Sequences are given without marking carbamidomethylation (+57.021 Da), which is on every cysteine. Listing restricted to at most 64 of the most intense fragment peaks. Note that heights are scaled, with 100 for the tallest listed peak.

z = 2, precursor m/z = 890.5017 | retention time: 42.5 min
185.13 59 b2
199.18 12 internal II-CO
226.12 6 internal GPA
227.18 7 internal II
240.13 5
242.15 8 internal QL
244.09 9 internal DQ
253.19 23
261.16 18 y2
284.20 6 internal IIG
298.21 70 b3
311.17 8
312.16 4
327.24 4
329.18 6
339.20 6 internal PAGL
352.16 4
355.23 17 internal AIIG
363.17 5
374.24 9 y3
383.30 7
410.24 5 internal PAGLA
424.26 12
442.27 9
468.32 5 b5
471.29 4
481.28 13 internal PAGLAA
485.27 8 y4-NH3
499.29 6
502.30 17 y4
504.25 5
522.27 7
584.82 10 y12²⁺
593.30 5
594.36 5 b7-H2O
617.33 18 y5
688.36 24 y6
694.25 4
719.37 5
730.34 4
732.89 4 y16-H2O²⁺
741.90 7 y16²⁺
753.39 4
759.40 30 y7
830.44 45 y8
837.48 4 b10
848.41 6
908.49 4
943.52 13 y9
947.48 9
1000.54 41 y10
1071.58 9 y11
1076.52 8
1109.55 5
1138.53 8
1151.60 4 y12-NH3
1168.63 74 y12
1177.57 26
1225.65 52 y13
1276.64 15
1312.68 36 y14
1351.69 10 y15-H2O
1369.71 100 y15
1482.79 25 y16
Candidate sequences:
- IAIIGSGPAGLAAADQLNK [99%]
PTMs: none
Error: -0.1 ppm
Intensity explained: 79%
Cleavages seen: 16 of 18
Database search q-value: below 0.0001
Protein match: Glutamate synthase [NADH] (CTHT_0008270, G0S005)
Location: 1756-1774
Species: Chaetomium thermophilum
Measured neutral mass: 1778.989 Da

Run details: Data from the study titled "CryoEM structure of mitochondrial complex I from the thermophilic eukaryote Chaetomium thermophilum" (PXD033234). The sample is from Thermochaetoides thermophila. Experimental condition: material: purified mitochondrial complex I. Digestion was done with trypsin. Fragmentation: HCD; instrument: Orbitrap Fusion Lumos.